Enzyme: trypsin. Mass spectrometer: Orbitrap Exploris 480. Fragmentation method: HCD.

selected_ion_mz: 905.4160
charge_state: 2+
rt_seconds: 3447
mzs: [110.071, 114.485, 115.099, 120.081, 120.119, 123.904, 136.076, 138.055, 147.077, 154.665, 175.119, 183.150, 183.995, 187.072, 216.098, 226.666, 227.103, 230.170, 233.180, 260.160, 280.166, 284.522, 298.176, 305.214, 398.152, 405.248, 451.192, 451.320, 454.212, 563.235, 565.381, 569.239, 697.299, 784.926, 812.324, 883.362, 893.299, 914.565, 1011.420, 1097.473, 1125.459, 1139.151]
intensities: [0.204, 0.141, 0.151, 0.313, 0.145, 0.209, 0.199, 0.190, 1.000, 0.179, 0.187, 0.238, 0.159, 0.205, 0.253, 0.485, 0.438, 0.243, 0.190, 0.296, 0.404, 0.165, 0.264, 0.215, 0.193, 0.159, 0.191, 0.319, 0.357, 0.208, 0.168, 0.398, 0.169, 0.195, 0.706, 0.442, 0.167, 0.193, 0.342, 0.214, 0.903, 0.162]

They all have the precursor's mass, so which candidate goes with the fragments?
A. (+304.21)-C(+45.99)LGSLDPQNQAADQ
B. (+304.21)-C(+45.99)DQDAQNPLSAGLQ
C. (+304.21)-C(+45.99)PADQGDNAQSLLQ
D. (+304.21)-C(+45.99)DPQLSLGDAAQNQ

Candidate B: (+304.21)-C(+45.99)DQDAQNPLSAGLQ.

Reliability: near certain, 99%
Annotation:
147.077 → y1
260.160 → y2
454.212 → b1
569.239 → b2
697.299 → b3
812.324 → b4
883.362 → b5
1011.420 → b6
1125.459 → b7
1097.473 → a7
216.098 → int(SAG)
280.166 → int(PLS-H2O)
298.176 → int(PLS)
305.214 → intact tag